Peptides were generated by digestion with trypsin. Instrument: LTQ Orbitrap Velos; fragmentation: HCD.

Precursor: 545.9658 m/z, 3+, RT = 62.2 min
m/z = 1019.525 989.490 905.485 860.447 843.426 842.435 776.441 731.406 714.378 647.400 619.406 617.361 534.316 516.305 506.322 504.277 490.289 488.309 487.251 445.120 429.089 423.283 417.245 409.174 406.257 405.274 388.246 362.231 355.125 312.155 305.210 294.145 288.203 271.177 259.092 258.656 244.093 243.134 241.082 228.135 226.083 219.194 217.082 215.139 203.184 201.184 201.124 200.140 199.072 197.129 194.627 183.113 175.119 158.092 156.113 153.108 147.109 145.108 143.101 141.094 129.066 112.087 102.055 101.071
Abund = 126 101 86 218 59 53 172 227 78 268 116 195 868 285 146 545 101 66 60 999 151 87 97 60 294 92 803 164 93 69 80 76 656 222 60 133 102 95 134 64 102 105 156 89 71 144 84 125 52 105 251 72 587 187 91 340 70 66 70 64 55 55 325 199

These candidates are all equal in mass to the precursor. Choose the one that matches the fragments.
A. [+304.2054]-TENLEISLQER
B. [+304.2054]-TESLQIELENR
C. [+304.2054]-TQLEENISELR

[+304.2054]-TQLEENISELR (C). b and y ions matched in the spectrum: 2 for A, 2 for B and 14 for C.

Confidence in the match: secure
Labelled peaks:
y1	175.119
y2	288.203
y3	417.245
y4	504.277
y5	617.361
y6	731.406
y7	860.447
y8	989.490
b1	406.257
b2	534.316
b3	647.400
b4	776.441
b5	905.485
b6	1019.525
y1-NH3	158.092
y2-NH3	271.177
y4-NH3	487.251
y6-NH3	714.378
y7-H2O	842.435
y7-NH3	843.426
b2-H2O	516.305
a2	506.322
a3	619.406
int IS-H2O	183.113
int SE-H2O	199.072
int NI-CO	200.140
int IS	201.124
int LE-CO	215.139
int SE	217.082
int EN-H2O	226.083
int NI	228.135
int EE-H2O	241.082
int LE	243.134
int EN	244.093
int EE	259.092
Q immonium	101.071
E immonium	102.055
R-NH3 immonium	112.087
cleaved tag	305.210